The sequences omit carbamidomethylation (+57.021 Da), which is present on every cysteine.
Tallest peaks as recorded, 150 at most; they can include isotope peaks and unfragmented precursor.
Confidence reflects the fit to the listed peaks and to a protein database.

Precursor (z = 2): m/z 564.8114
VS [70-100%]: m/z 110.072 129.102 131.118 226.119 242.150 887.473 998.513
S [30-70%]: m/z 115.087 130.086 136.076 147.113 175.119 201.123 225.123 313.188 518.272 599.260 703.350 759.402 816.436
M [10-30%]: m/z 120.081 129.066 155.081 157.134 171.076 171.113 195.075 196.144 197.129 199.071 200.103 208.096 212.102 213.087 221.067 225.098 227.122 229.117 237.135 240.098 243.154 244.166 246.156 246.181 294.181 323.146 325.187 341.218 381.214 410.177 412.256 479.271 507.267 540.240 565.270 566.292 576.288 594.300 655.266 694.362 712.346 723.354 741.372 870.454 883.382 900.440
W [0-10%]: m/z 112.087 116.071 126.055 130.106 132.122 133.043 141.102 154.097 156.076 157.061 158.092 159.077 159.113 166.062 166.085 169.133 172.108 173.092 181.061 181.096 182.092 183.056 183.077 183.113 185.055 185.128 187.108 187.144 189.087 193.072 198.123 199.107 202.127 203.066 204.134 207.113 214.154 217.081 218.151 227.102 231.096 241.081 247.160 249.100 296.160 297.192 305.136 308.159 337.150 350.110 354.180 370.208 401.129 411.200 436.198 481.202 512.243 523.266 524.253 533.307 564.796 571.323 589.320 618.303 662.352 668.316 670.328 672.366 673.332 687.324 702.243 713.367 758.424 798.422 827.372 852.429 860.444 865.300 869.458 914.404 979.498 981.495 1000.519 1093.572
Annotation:
110.072,imm. H
120.081,imm. F
129.102,y1-18
130.086,y1-17
130.106,y1-18 iso1
147.113,y1
214.154,a2
225.123,b2-17
242.150,b2
243.154,b2 iso1
294.181,y2
296.160,b3-17
313.188,b3
323.146,int GQH
370.208,int QALG
381.214,y3
410.177,int GQHS
518.272,y4
703.350,y6
798.422,y7-18
816.436,y7
869.458,y8-18
870.454,y8-17
887.473,y8
998.513,y9-17
Possible peptides: {"IQALGQHSFK": 0.50, "IQAIGQHSFK": 0.50}

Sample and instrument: Species listed for the study: Spodoptera frugiperda and Trichoplusia ni. Sample conditions: strain: Sf21; material: cells; extract: tryptic peptides, high pH reversed-phase prefractionated; method: MaxQuant Andromeda peak list, HCD FTMS. The proteins were cleaved with trypsin. Processing: isotope clusters collapsed and converted to charge 1; other peaks left as measured.